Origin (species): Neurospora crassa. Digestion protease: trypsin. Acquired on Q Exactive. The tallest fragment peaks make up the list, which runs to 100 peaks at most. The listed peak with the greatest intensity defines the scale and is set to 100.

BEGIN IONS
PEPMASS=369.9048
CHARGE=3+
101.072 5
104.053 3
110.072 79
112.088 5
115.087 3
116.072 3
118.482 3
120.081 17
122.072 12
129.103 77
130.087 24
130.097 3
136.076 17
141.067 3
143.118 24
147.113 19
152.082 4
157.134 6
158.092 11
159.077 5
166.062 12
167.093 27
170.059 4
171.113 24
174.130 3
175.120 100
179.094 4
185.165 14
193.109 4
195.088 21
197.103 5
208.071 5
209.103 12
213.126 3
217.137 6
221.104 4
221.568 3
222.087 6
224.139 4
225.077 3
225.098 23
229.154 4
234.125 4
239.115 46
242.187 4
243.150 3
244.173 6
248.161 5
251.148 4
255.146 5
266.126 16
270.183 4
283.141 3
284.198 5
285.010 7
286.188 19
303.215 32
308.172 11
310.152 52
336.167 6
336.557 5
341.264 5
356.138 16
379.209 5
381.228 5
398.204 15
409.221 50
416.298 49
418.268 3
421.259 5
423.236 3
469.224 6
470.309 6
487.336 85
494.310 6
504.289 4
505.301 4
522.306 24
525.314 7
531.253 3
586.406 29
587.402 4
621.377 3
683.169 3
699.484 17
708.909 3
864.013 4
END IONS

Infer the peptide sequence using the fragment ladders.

Precursor (3+) at m/z 369.9048: neutral mass 1106.693 Da.

The y series goes from the C-terminus, and its starting value is water plus a proton (19.018):
y1 175.120: +156.102 = R
y2 303.215: +128.095 = K
y3 416.298: +113.083 = L/I
y4 487.336: +71.038 = A
y5 586.406: +99.070 = V
y6 699.484: +113.078 = L/I
End of the y ladder to MH+: 408.22 = residues left unassigned

b series (read from the N-terminus; start 1.007, a proton):
b2 239.115: +238.108 = a gap, perhaps H + T
b3 310.152: +71.037 = A
b4 409.221: +99.069 = V
b5 522.306: +113.085 = L/I
b6 621.377: +99.071 = V

Reading, N- to C-terminus: [gap 238.108]AVLVALKR (unresolved stretches are given as masses). Each L may be isoleucine.

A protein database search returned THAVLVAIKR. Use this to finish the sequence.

238.108 Da is TH, whose residues add up to 238.107.
Whole peptide: calculated 1106.692 Da, measured 1106.693.

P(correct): 0.99
Annotation: imm H 110.072, imm R-17 112.088, int AV-28 143.118, y1-17 158.092, int AV 171.113, y1 175.120, int HA 209.103, b2-18 221.104, b2 239.115, int IK 242.187, y4(2+) 244.173, int AVL 284.198, y2-17 286.188, y2 303.215, int HAV 308.172, b3 310.152, a4 381.228, b4 409.221, y3 416.298, int HAVL 421.259, y4-17 470.309, y4 487.336, a5 494.310, b5 522.306, y5 586.406, b6 621.377, y6 699.484